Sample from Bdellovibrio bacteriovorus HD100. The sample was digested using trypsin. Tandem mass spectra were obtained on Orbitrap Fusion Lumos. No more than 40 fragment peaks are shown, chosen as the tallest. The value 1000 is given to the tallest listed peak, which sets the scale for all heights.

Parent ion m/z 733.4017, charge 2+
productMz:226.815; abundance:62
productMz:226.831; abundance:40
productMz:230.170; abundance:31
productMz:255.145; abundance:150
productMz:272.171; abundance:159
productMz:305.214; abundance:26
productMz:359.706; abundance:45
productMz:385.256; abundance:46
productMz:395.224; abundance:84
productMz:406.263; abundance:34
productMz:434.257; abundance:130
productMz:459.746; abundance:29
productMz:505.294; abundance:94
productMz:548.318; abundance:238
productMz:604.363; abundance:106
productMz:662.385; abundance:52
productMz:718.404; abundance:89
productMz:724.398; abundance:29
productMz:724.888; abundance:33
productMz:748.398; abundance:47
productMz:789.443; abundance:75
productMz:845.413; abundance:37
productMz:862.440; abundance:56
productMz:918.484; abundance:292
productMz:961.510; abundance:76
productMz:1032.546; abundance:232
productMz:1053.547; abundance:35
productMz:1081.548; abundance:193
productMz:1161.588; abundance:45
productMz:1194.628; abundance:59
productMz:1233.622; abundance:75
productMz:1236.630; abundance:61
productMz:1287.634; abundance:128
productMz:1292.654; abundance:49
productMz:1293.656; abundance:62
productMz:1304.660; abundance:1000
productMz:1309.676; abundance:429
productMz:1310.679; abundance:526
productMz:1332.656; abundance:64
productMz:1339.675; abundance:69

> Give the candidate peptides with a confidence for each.
[+304.2071]-EAVNAEYIPR
Confidence: confident, 99%

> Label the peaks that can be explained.
mz,ion
255.145,y2-NH3
272.171,y2
305.214,cleaved tag
385.256,y3
406.263,a1
434.257,b1
505.294,b2
548.318,y4
604.363,b3
718.404,b4
724.398,precursor-H2O²⁺
724.888,precursor-NH3²⁺
748.398,y6
789.443,b5
845.413,y7-NH3
862.440,y7
918.484,b6
961.510,y8
1032.546,y9
1053.547,a7
1081.548,b7
1194.628,b8

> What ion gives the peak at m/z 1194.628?
Assignment for m/z 1194.628: b8, i.e. the first 8 residues (EAVNAEYI), charge 1+.

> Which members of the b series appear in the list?
b1, b2, b3, b4, b5, b6, b7 and b8.

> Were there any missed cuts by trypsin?
Count: 0.